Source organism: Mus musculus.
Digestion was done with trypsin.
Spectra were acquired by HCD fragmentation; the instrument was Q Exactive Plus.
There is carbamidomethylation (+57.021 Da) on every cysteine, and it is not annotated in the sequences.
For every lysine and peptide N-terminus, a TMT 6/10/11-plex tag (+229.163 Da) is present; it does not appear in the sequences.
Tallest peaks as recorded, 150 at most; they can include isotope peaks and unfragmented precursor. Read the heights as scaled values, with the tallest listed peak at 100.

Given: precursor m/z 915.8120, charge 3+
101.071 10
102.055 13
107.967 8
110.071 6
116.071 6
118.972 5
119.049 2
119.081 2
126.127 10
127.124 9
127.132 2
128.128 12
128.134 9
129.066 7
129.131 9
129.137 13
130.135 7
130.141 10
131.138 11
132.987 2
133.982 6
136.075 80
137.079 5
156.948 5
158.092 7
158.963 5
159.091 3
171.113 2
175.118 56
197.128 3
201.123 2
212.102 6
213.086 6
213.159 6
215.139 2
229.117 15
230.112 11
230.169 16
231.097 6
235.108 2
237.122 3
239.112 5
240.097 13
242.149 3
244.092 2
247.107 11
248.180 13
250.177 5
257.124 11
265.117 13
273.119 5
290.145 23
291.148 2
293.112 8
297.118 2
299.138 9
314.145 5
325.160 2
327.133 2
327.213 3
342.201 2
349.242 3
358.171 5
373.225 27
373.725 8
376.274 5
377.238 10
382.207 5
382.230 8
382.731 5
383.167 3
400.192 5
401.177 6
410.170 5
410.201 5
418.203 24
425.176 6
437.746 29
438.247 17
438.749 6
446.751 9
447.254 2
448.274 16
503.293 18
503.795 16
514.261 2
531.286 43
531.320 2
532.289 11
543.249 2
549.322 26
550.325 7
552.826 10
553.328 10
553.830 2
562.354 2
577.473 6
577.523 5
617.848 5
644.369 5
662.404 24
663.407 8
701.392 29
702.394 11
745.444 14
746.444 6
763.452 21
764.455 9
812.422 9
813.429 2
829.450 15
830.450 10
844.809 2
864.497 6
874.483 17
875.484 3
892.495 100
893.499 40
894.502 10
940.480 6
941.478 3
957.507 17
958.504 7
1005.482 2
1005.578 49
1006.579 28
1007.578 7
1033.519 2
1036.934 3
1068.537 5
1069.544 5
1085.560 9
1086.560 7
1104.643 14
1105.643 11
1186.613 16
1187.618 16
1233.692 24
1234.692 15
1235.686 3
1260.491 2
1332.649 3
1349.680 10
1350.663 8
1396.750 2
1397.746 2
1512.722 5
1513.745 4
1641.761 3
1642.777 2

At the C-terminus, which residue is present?
The residue is arginine (R).

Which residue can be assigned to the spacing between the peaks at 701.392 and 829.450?
Gap 128.058: glutamine (Q), residue mass 128.059.

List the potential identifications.
FATLTELVEYYTQQQGILQDR 99%

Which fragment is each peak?
101.071 immonium Q, 102.055 immonium E, 126.127 reporter, 127.124 reporter, 127.132 reporter, 128.128 reporter, 128.134 reporter, 129.131 reporter, 129.137 reporter, 130.135 reporter, 130.141 reporter, 131.138 reporter, 136.075 immonium Y, 137.079 immonium Y M+1, 158.092 y1-NH3, 171.113 internal GI, 175.118 y1, 197.128 internal TL-H2O, 201.123 internal VE-CO, 212.102 internal TQ-H2O, 213.086 internal TE-H2O, 213.159 internal LV, 215.139 internal TL, 229.117 internal VE, 230.112 internal TQ, 230.169 intact tag, 231.097 internal TE, 237.122 internal YT-CO, 242.149 internal LQ, 244.092 internal QD, 247.107 internal YT-H2O, 257.124 internal QQ, 265.117 internal YT, 273.119 y2-NH3, 290.145 y2, 291.148 y2 M+1, 293.112 internal EY, 299.138 internal YY-CO, 314.145 internal QQG, 327.133 internal YY, 342.201 internal ELV, 349.242 a1, 358.171 internal TQQ, 377.238 b1, 400.192 y3-H2O, 401.177 y3-NH3, 418.203 y3, 448.274 b2, 514.261 y4-NH3, 531.286 y4, 532.289 y4 M+1, 549.322 b3, 550.325 b3 M+1, 644.369 y5, 662.404 b4, 663.407 b4 M+1, 701.392 y6, 702.394 y6 M+1, 745.444 b5-H2O, 746.444 b5-H2O M+1, 763.452 b5, 764.455 b5 M+1, 812.422 y7-NH3, 813.429 y7-NH3 M+1, 829.450 y7, 830.450 y7 M+1, 864.497 a6, 874.483 b6-H2O, 875.484 b6-H2O M+1, 892.495 b6, 893.499 b6 M+1, 894.502 b6 M+2, 940.480 y8-NH3, 941.478 y8-NH3 M+1, 957.507 y8, 958.504 y8 M+1, 1005.578 b7, 1006.579 b7 M+1, 1007.578 b7 M+2, 1033.519 y17-H2O++, 1068.537 y9-NH3, 1069.544 y9-NH3 M+1, 1085.560 y9, 1086.560 y9 M+1, 1104.643 b8, 1105.643 b8 M+1, 1186.613 y10, 1187.618 y10 M+1, 1233.692 b9, 1234.692 b9 M+1, 1235.686 b9 M+2, 1332.649 y11-NH3, 1349.680 y11, 1396.750 b10, 1397.746 b10 M+1